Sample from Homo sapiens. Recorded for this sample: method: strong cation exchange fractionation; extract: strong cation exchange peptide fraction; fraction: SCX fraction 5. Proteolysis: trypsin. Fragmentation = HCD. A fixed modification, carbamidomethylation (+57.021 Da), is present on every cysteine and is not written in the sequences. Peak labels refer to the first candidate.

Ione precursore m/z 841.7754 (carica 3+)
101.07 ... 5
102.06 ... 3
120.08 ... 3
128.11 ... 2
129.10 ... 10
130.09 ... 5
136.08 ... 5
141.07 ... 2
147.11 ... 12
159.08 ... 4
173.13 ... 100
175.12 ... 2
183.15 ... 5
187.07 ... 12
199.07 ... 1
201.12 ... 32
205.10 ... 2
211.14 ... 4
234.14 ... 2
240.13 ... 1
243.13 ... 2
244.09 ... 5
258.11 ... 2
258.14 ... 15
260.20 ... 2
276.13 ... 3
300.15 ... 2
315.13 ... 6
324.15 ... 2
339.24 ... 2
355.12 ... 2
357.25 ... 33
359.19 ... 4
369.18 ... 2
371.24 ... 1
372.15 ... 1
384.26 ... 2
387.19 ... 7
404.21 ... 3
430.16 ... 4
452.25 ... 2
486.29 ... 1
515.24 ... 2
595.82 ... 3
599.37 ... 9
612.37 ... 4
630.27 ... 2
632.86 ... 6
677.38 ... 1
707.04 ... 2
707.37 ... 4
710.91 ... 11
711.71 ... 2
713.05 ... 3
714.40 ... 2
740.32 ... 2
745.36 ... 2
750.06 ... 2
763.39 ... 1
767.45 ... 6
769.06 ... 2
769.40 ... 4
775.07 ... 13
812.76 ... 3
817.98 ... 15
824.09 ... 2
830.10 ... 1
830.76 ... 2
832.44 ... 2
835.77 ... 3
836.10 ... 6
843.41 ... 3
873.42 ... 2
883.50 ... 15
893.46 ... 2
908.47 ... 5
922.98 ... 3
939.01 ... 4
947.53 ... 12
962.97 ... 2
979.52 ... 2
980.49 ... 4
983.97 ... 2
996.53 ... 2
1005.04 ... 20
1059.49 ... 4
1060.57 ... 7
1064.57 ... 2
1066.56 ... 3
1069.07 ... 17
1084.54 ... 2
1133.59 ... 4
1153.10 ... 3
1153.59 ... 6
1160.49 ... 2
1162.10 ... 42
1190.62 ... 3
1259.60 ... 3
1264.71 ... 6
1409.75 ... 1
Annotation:
y1 +K	147.11
y2 +L	260.20
y3 +P	357.25
y4 +E	486.29
y5 +L	599.37
y6 +D	714.40
y11	1264.71
y11^2	632.86
y12^2 +R	710.91
y13^2 +L	767.45
y14^2 +T	817.98
y15^2 +M	883.50
y16^2 +Q	947.53
y17^2 +D	1005.04
y18^2 +Q	1069.07
y19^2 +E	1133.59
y20^2 +G	1162.10
y20^3	775.07
y21^3 +L	812.76
b2 +SL	201.12
b3 +G	258.14
b4 +E	387.19
b5 +Q	515.24
b6 +D	630.27
b11	1259.60
b17^2	962.97
y1-H2O	129.10
y1-NH3	130.09
y3-H2O	339.24
y16-NH3^2	939.01
y17-NH3^2	996.53
y20-H2O^2	1153.10
y20-NH3^2	1153.59
b3-H2O	240.13
b4-H2O	369.18
b7-H2O	740.32
a2	173.13
a4	359.19
precursor-H2O^3	835.77
precursor-NH3^3	836.10
GE-CO internal	159.08
PL-CO internal	183.15
GE internal	187.07
PL internal	211.14
LE internal	243.13
QD internal	244.09
EQ internal	258.11
LGE internal	300.15
GEQ internal	315.13
PPE internal	324.15
TLR internal	371.24
QDQ internal	372.15
GEQD internal	430.16
PPEK internal	452.25
Imm-Q	101.07
Imm-E	102.06
Best candidate: SLGEQDQMTLRPPEKVDLEPLK, 99%
Chemical formula: C109H183N29O37S | Calculated monoisotopic mass: 2522.3050 Da | Error: -0.3 ppm | Precursor neutral mass: 2522.304 Da | Residues the ladder does not order: P12-V16